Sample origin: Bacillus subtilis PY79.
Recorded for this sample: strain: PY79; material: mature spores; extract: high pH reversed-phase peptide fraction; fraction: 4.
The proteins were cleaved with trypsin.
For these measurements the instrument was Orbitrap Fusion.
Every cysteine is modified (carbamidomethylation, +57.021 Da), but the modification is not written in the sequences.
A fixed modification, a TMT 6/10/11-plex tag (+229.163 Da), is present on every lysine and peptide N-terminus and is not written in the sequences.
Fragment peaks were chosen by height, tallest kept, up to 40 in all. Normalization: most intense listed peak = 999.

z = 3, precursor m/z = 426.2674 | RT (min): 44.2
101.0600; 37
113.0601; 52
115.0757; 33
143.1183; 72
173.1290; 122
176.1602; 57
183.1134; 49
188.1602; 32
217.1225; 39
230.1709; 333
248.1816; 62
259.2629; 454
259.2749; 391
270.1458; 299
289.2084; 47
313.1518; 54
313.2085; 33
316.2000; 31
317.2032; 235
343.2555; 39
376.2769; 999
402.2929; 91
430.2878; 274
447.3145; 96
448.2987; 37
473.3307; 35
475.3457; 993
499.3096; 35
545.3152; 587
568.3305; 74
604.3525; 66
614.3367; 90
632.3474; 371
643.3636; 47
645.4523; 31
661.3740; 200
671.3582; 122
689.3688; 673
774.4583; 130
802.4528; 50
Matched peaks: whole tag = 230.17, a1 = 289.21, b1 = 317.20, y1 = 376.28, a2 = 402.29, b2 = 430.29, y2 = 475.35, b3 = 545.32, a4 = 604.35, b4-H2O = 614.34, b4 = 632.35, y4 = 645.45, a5 = 661.37, b5-H2O = 671.36, b5 = 689.37, a6 = 774.46, b6 = 802.45
Sequence: SLN(deam)SGIVK
Est. probability: 99%
Runners-up: none
Monoisotopic mass: 1275.7804 Da
Precursor mass error: -0.0 ppm
Share of listed intensity explained: 71%
Cleavages seen: 7 of 7
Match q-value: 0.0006
Protein: Pyruvate kinase (pyk, P80885)
Residues: 439-446
Stretches of unproven order: none